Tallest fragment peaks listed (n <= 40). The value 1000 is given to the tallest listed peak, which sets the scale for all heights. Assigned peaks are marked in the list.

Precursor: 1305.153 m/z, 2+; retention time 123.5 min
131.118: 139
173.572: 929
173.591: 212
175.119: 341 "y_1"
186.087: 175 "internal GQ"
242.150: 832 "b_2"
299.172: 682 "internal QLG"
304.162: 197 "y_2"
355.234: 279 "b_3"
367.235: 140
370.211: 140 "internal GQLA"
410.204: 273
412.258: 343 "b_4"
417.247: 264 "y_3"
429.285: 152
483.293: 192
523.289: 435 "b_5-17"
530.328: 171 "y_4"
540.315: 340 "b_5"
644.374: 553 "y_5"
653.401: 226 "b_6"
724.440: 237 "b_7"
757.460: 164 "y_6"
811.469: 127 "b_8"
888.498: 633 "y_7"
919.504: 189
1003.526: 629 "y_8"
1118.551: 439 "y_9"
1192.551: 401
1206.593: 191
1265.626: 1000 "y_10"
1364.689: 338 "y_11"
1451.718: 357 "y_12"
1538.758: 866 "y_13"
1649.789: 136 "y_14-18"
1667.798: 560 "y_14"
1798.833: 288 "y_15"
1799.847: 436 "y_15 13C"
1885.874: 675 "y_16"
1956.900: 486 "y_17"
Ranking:
  LQLGQLASMESSVFDDMINLLER	high, 99%
PTMs: none
Molecular formula: C112H185N29O38S2
Bond coverage: 21 of 22
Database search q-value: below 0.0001

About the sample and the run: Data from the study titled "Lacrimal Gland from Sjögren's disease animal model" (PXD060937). Organism: Mus musculus. Lacrimal glands lysed in 8 M urea buffer, sonicated; 200 µg protein digested with trypsin/Lys-C on S-Trap; nanoLC (C18, 120 min gradient) on Orbitrap Fusion, DDA top-20 HCD, label-free quantitation. Protease for the digest: trypsin. MS2 spectra: HCD, acquired on Orbitrap Fusion ETD.